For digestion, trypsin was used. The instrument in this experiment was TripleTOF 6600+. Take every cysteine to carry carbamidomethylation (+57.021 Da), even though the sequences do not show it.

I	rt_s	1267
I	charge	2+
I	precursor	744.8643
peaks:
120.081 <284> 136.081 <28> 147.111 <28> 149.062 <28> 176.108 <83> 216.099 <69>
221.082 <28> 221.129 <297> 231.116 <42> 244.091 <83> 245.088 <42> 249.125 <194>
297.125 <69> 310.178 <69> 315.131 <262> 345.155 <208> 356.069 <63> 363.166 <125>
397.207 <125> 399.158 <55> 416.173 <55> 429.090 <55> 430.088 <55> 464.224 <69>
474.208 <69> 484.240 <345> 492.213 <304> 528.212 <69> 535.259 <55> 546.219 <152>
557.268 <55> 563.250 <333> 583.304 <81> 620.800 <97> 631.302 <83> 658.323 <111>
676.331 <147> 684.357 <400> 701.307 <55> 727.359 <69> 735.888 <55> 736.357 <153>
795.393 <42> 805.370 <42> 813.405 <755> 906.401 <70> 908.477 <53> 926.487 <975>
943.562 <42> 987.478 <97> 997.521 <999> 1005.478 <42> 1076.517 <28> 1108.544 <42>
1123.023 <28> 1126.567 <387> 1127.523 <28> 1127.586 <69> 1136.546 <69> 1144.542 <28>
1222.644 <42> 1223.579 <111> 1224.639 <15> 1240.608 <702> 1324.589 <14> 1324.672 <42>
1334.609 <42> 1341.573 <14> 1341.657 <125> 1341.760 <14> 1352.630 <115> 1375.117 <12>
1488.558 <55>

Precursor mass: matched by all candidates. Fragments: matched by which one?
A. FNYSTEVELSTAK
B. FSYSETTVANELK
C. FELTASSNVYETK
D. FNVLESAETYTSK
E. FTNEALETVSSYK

E, peptide FTNEALETVSSYK. Compare the matched b and y ions: 2 for A, 2 for B, 4 for C, 2 for D and 20 for E.

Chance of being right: 99%
Annotation: y9 at 997.521, y8 at 926.487, y7 at 813.405, y11 at 1240.608, y6 at 684.357, y10 at 1126.567, y4 at 484.240, b5 at 563.250, b4 at 492.213, a2 at 221.129, F immonium at 120.081, internal-NEA at 315.131, b3-18 at 345.155, b2 at 249.125, precursor-17^2 at 736.357, b5-17 at 546.219, b6 at 676.331, b3 at 363.166, y3 at 397.207, y12 at 1341.657, b6-18 at 658.323, y11-17 at 1223.579, y11^2 at 620.800, b9-18 at 987.478, internal-NE at 244.091, y5 at 583.304, internal-TN at 216.099, y2 at 310.178, y8-18 at 908.477, y7-18 at 795.393, b2-18 at 231.116, b7 at 805.370, b9 at 1005.478, y10-18 at 1108.544, y1 at 147.111, b12-18 at 1324.589